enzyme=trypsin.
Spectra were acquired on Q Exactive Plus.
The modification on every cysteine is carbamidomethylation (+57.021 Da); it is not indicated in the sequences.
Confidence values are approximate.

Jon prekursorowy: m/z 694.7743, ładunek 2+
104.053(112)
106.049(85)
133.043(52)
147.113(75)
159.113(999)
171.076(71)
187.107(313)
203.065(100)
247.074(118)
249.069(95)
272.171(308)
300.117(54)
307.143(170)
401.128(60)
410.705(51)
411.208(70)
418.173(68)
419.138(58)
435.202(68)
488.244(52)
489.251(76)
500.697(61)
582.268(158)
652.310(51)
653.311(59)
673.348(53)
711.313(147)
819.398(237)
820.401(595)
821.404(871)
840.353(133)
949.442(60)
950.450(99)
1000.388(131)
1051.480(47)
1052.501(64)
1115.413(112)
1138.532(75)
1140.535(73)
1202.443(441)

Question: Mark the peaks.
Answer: 147.11: y(1); 307.14: y(2); 435.20: y(3); 582.27: y(4); 711.31: y(5); 840.35: y(6); 1000.39: y(7); 500.70: y(7)^2+; 1115.41: y(8); 1202.44: y(9); 187.11: b(2); 418.17: y(3)-17; 159.11: a(2); 203.07: internal SD; 133.04: imm. C(cam)

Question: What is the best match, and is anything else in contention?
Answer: SVSDCEEFQCK - very strong, 99%

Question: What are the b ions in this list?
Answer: b2.

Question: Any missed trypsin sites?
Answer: Zero missed sites.

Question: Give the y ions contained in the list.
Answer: y1, y2, y3, y4, y5, y6, y7, y8 and y9.